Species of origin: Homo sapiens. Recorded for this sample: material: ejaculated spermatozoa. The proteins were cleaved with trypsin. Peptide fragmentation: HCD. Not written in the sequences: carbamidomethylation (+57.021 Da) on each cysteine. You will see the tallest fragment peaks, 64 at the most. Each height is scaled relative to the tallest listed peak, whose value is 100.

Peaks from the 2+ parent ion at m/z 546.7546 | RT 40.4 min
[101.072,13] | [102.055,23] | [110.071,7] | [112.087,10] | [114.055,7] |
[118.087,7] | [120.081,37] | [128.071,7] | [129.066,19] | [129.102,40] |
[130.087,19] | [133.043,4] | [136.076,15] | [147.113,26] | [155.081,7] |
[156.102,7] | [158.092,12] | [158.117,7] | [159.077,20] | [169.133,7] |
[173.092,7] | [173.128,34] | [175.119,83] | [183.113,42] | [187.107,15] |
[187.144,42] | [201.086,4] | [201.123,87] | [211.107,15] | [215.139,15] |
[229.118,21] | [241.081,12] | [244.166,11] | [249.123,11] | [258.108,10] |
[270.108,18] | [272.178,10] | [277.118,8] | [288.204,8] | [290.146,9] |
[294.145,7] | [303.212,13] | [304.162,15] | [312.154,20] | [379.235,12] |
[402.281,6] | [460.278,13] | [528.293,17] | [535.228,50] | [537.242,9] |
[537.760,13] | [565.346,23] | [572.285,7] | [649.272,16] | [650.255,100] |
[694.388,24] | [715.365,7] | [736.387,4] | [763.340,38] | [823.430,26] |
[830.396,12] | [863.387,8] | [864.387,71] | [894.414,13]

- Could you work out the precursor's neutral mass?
  It is 1091.495 Da, since (m/z − 1.00728) × 2 gives that value.

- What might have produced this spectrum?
  EVTIN[Deamidated]CAER
Estimated probability: 99%
Alternatives: none found

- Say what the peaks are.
  102.055 = a1, 112.087 = Imm-R-NH3, 133.043 = Imm-C(cam), 158.092 = y1-NH3, 173.092 = internal-AE-CO, 175.119 = y1, 187.144 = internal-TI-CO, 201.086 = internal-AE, 201.123 = a2, 211.107 = b2-H2O, 215.139 = internal-TI, 229.118 = b2, 304.162 = y2, 312.154 = b3-H2O, 535.228 = y4, 650.255 = y5, 763.340 = y6, 864.387 = y7

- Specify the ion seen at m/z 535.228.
  What appears at m/z 535.228 is y4, namely the last 4 residues (CAER), charge 1+.

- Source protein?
  Axonemal dynein light intermediate polypeptide 1 (DNALI1, O14645), residues 138 to 146.

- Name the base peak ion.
  The peak at m/z 650.255 is the ion y5, which here means the last 5 residues (NCAER), charge 1+.

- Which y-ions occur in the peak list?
  y1, y2, y4, y5, y6 and y7.